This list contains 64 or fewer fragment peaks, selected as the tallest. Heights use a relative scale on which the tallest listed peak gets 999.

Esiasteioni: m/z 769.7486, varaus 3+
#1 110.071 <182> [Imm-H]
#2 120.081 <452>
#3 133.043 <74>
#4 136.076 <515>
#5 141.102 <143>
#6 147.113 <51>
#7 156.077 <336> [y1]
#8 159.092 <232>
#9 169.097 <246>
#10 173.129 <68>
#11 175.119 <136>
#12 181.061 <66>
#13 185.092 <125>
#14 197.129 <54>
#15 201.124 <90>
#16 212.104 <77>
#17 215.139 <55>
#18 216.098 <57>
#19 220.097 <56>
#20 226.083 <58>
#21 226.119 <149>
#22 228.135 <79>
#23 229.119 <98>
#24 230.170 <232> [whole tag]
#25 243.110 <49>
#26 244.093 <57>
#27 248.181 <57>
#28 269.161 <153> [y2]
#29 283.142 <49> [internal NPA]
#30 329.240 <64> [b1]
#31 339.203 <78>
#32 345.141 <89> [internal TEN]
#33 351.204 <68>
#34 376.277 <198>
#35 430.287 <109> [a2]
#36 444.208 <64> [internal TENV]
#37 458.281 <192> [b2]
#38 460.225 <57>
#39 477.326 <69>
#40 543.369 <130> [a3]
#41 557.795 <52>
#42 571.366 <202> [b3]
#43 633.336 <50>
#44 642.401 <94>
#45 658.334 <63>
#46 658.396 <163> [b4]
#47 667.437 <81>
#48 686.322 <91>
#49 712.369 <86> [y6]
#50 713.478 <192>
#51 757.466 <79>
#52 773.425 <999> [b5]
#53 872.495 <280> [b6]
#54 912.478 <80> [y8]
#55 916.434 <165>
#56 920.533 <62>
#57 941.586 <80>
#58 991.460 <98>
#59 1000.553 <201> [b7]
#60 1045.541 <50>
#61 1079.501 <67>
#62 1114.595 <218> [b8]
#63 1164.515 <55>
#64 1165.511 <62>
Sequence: (tmt)-VELSDVQNPAISITENVLH
Estimated confidence: 99%
Calculated mass: 2306.2321 Da; Explained intensity: 44%; Bond coverage: 12 of 18; Observed mass: 2306.224 Da; Cleavage: one end was not made by the enzyme; Residues the ladder does not order: P9-I11, S12-I13, T14-V17

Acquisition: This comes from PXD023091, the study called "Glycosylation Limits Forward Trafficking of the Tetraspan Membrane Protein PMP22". The sample was prepared from Homo sapiens. The sample: strain: HEK293; material: cell lysate; treatment: anti-myc co-immunoprecipitation (PMP22 bait); extract: anti-myc immunoprecipitate; method: TMT 6-plex, MudPIT LC-MS/MS. Proteins were cut into peptides with trypsin. Precursors were fragmented using HCD.